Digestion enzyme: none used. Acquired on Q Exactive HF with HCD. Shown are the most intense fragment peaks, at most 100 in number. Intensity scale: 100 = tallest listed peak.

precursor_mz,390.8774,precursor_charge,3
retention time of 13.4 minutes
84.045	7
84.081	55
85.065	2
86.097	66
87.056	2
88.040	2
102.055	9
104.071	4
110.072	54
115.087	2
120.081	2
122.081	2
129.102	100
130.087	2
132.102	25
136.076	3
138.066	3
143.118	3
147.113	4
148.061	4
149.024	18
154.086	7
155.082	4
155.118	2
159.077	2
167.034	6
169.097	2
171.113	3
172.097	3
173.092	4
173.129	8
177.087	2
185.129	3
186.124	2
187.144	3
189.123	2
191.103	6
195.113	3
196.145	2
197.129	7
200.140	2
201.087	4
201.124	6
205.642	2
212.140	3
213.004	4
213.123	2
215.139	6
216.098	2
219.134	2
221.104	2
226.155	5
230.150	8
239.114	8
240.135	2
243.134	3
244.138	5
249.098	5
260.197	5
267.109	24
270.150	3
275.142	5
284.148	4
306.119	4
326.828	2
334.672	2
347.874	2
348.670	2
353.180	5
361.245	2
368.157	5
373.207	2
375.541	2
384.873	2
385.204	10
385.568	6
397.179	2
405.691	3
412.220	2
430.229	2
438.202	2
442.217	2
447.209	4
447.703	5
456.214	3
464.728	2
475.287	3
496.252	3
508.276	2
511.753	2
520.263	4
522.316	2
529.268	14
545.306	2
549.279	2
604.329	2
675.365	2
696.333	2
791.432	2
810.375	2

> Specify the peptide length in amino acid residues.
10 residues in total.

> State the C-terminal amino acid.
Leucine or isoleucine (L/I)

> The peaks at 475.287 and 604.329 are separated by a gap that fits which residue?
The spacing comes out at 129.042. That corresponds to glutamate (E), residue mass 129.043.

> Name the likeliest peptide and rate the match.
HETKAENTKL
Posterior probability: 0.99

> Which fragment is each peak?
86.097 is L/I immonium, 84.081 is K-NH3 immonium, 110.072 is H immonium, 132.102 is y1, 267.109 is b2, 385.204 is p-NH3 3+, 102.055 is E immonium, 239.114 is a2, 84.045 is E-H2O immonium, 275.142 is b5-H2O 2+, 249.098 is b2-H2O, 368.157 is b3, 447.703 is b8-NH3 2+, 260.197 is y2, 284.148 is b5 2+, 520.263 is b9 2+, 447.209 is b8-H2O 2+, 475.287 is y4, 405.691 is b7 2+, 496.252 is b4, 456.214 is b8 2+, 361.245 is y3, 397.179 is b7-NH3 2+, 549.279 is b5-H2O, 675.365 is y6, 604.329 is y5, 384.873 is p-H2O 3+, 696.333 is b6, 430.229 is ETKA internal, 87.056 is N immonium, 511.753 is b9-NH3 2+, 348.670 is b6 2+, 508.276 is y9-H2O 2+, 810.375 is b7